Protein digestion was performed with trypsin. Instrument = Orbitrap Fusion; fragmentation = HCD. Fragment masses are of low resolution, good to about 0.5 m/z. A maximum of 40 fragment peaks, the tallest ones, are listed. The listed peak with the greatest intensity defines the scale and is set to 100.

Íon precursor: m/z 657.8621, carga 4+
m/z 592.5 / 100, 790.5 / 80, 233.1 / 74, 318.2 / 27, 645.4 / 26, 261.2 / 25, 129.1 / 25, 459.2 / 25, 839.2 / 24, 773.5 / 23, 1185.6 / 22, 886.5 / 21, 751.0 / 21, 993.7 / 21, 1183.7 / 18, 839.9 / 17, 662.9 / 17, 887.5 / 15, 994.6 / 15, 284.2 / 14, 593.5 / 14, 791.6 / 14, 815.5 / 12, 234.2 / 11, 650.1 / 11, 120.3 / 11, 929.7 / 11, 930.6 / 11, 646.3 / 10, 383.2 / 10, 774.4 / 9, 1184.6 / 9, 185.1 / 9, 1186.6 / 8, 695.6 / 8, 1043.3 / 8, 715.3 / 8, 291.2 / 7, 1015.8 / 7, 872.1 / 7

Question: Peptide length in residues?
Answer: 25 amino acid residues.

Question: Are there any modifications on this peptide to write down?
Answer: The answer is no.

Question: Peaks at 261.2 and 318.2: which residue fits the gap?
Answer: The interval measures 57.0 and matches glycine (G), residue mass 57.0.

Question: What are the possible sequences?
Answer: LFGLLVKDIEAMDPSILKGEPASGK
Confidence: 0.99

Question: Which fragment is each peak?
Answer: 129.1 y1-H2O+, 233.1 a2+, 261.2 b2+, 291.2 y3+, 318.2 b3+, 459.2 y5+, 592.5 y12++, 645.4 y7+, 646.3 y7+ isotope, 650.1 y13++, 662.9 y19+++, 715.3 y14++, 751.0 y15++, 773.5 y8+, 774.4 y8+ isotope, 790.5 y23+++, 815.5 y16++ or b15++, 839.2 y24+++, 886.5 y9+, 887.5 y9+ isotope, 929.7 y18++, 993.7 y19++, 1043.3 y20++, 1183.7 y12+